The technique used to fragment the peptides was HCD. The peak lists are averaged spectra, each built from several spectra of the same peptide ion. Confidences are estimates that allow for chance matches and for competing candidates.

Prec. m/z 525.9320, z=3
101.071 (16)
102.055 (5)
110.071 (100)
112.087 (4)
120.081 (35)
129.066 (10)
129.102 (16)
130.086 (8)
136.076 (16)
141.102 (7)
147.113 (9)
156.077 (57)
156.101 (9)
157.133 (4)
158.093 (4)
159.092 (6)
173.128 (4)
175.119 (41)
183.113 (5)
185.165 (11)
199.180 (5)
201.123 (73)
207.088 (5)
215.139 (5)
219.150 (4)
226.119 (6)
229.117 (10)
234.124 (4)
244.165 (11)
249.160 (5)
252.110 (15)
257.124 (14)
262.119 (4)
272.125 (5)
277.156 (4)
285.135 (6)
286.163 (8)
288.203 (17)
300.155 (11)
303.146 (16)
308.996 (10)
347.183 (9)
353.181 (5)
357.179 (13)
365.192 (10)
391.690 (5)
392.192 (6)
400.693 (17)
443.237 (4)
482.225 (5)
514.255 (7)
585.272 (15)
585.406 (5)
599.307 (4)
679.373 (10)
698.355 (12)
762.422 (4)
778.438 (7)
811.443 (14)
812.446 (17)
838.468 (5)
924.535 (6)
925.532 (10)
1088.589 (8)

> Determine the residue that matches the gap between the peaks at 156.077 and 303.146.
The match is phenylalanine (F): gap 147.069, residue mass 147.068.

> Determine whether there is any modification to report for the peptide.
No, none.

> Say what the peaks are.
y1 156.077, y2 303.146, b2 252.110, b3 365.192, b5 599.307, b5++ 300.155, b6++ 357.179, b7++ 400.693, b9++ 514.255, y2-H2O 285.135, b3-H2O 347.183, b7-H2O++ 391.690, Imm-H 110.071, Imm-F 120.081

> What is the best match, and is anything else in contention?
1. HNLPHNSLNFVFH, probability 0.99

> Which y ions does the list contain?
y1 and y2.